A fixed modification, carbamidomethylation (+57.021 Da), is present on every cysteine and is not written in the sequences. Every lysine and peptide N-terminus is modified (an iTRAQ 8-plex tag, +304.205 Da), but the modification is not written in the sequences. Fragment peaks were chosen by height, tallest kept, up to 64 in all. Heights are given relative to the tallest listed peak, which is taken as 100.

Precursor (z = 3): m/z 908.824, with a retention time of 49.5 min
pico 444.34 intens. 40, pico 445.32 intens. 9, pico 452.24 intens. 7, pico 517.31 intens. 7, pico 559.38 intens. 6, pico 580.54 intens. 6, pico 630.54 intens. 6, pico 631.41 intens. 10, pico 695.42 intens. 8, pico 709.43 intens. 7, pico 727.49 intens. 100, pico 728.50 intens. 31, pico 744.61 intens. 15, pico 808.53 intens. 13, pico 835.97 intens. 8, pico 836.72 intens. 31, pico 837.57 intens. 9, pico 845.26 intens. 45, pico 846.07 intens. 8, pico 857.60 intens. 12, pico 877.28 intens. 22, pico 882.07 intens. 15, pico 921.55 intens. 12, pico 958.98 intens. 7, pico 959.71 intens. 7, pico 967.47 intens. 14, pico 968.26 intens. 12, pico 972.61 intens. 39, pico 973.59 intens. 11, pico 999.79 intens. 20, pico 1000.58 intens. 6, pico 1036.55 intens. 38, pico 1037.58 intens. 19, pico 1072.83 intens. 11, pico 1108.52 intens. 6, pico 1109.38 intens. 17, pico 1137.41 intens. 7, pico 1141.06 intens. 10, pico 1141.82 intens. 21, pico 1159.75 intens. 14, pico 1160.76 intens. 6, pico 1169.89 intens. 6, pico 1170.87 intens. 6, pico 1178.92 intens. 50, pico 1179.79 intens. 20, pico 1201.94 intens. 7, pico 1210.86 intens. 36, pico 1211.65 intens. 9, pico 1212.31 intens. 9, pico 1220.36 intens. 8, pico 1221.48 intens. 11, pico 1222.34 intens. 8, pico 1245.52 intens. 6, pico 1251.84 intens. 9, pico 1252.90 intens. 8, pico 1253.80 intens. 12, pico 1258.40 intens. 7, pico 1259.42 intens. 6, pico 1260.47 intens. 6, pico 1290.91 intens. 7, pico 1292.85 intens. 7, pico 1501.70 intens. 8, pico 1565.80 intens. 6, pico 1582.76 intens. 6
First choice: M(+15.99)ENIIDQCLQKPADVIGR
Probability: 0.99
Alternatives: nothing close
Modified residues: oxidation on M1; Molecular formula: C102[13C]14H198N32[15N]2O36S2; Share of listed intensity explained: 46%; Bonds covered: 11 of 17; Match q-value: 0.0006; Source protein: Anaphase-promoting complex subunit 4 (Anapc4, A0ABK0LM14); Position in protein: 543-560; Neutral mass: 2723.450 Da; Residues whose order the peaks leave open: Q7-Q10, V15-R18
Peak assignments: 444.34 (y4), 445.32 (y4 isotope), 452.24 (b1), 559.38 (y5), 580.54 (y8^2+), 630.54 (y6), 695.42 (b3), 709.43 (y7-H2O), 727.49 (y7), 728.50 (y7 isotope), 808.53 (b4), 835.97 (y12-H2O^2+), 845.26 (y12^2+), 921.55 (b5), 958.98 (y14^2+), 999.79 (b11^2+), 1036.55 (b6), 1037.58 (b6 isotope), 1072.83 (y16^2+), 1137.41 (y17^2+), 1141.06 (b14^2+), 1159.75 (y8), 1160.76 (y8 isotope), 1565.80 (b10)

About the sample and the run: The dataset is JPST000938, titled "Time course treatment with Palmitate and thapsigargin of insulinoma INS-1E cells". Sampled organism(s): Rattus rattus. The digesting enzyme was trypsin. MS instrument: LTQ Orbitrap Velos | fragmentation: CID. Low-resolution MS/MS; allow 0.5 m/z on fragment masses.